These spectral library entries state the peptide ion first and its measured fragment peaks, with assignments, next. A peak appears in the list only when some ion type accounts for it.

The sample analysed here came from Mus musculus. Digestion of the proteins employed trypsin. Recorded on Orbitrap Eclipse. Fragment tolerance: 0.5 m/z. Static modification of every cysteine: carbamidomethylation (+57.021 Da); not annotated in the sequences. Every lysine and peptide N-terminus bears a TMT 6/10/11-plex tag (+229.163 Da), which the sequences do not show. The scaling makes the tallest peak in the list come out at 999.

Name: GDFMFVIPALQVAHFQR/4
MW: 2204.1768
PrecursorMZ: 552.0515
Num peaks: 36
294.25 67 y4++
303.13 89 y2
379.47 81 y6++
389.74 168 y10+++
402.22 388 b2
403.17 103 b2 isotope
450.23 187 y3
500.03 246 y8++
521.33 133 a3
549.29 564 b3
583.77 433 y10++
587.33 267 y4
588.39 116 y4 isotope
640.44 104 y11++ or y16+++
658.36 540 y5
659.51 254 y5 isotope
680.33 999 b4
681.35 350 b4 isotope
757.34 425 y6
758.38 269 y6 isotope
799.38 233 a5
827.36 989 b5
828.40 584 b5 isotope
868.38 81 y7-NH3
885.41 391 y7
886.40 216 y7 isotope
898.44 126 a6
926.42 417 b6
927.40 246 b6 isotope
981.53 28 y8-NH3
998.53 223 y8
999.52 145 y8 isotope
1039.47 32 b7
1040.48 25 b7 isotope
1069.54 139 y9
1166.61 111 y10
Assignment confidence: confident, 99%

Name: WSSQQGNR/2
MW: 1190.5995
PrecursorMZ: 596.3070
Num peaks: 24
272.23 230 y2-NH3
289.19 49 y2
329.12 128 y3-NH3
346.20 154 y3
388.21 302 a1
416.21 399 b1
417.13 63 b1 isotope
457.11 96 y4-NH3
474.34 105 y4
503.27 397 b2
572.36 189 b3-H2O
587.59 907 precursor-H2O++
590.29 336 b3
672.24 79 y6-NH3
689.26 172 y6
690.37 201 a4
700.29 77 b4-H2O
718.37 580 b4
776.36 999 y7
829.46 57 b5-NH3
846.47 364 b5
886.43 46 b6-NH3
903.44 206 b6
1017.50 456 b7
Assignment confidence: confident, 99%

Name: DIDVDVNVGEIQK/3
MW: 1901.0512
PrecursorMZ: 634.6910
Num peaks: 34
252.69 21 y2++
345.19 51 b1
376.24 381 y1
377.22 46 y1 isotope
443.68 82 b6++
458.19 70 b2
486.26 54 y2-H2O
487.23 171 y2-NH3
488.17 34 y2-NH3 isotope
504.38 594 y2
505.37 114 y2 isotope
617.44 255 y3
672.35 162 b4
673.29 51 b4 isotope
746.54 103 y4
747.58 17 y4 isotope
785.47 36 y5-H2O
787.33 999 b5
788.37 374 b5 isotope
803.46 461 y5
804.48 144 y5 isotope
886.49 354 b6
887.43 76 b6 isotope
902.62 52 y6
903.69 17 y6 isotope
1000.49 426 b7
1001.62 206 b7 isotope
1016.65 22 y7
1099.66 25 b8
1100.72 11 b8 isotope
1156.68 32 b9
1157.56 18 b9 isotope
1285.61 45 b10
1286.54 18 b10 isotope
Assignment confidence: confident, 99%

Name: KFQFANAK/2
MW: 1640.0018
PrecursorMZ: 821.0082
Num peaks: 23
359.14 291 y1-NH3
376.20 520 y1
430.34 169 y2-NH3
447.28 203 y2
559.39 397 a1
561.33 451 y3
587.47 999 b1
632.40 366 y4
633.58 181 y4 isotope
706.52 321 a2
734.50 325 b2
779.38 432 y5
834.50 202 a3
862.54 398 b3
863.38 143 b3 isotope
1009.57 444 b4
1054.61 393 y7
1080.56 337 b5
1081.49 84 b5 isotope
1177.68 64 b6-NH3
1194.72 352 b6
1195.60 106 b6 isotope
1265.80 95 b7
Assignment confidence: confident, 99%

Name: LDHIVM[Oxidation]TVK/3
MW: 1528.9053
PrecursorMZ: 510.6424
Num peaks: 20
298.26 545 b3++
354.88 216 b4++
376.35 387 y1
377.24 61 y1 isotope
404.22 60 b5++
458.30 496 b2
459.15 46 b2 isotope
475.38 250 y2
476.38 59 y2 isotope
567.39 129 a3
576.42 305 y3
577.53 94 y3 isotope
594.34 35 y8++
595.36 999 b3
596.45 208 b3 isotope
723.39 114 y4
724.40 38 y4 isotope
807.46 38 b5
822.52 63 y5
823.47 23 y5 isotope
Assignment confidence: confident, 99%